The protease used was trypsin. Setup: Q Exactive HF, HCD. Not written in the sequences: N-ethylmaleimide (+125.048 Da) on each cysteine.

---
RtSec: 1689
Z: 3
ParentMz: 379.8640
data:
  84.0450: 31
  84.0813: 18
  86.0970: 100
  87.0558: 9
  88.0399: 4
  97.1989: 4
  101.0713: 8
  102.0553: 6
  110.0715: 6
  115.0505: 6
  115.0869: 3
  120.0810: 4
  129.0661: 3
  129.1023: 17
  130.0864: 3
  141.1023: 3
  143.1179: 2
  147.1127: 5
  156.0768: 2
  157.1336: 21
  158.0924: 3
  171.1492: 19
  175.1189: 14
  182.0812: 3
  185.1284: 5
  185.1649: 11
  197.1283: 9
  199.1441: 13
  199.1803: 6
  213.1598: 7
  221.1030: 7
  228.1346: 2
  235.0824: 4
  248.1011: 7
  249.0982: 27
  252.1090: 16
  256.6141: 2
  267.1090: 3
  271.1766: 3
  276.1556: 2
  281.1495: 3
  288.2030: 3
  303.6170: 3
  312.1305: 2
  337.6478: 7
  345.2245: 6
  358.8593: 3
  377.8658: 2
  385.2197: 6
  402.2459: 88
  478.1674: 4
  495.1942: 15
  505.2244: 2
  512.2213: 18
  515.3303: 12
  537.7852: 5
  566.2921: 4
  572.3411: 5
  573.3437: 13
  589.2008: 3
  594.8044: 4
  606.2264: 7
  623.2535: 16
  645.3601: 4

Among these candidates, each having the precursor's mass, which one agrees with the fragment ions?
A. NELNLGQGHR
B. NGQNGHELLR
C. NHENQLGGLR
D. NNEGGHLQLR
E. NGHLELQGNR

C, peptide NHENQLGGLR.

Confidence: secure, 99%
Fragment assignments:
86.0970 → immonium L/I
402.2459 → y_4
84.0450 → immonium E-H2O
249.0982 → internal-HE-H2O
252.1090 → b_2
623.2535 → b_5
495.1942 → b_4
175.1189 → y_1
515.3303 → y_5
87.0558 → a_1
101.0713 → immonium Q
606.2264 → b_5-NH3
248.1011 → b_4^2
110.0715 → immonium H
345.2245 → y_3
115.0505 → internal-GG
102.0553 → immonium E
385.2197 → y_4-NH3
478.1674 → b_4-NH3
235.0824 → b_2-NH3
158.0924 → y_1-NH3
267.1090 → internal-HE
288.2030 → y_2
271.1766 → y_2-NH3
303.6170 → b_5-NH3^2
228.1346 → internal-LGG
312.1305 → b_5^2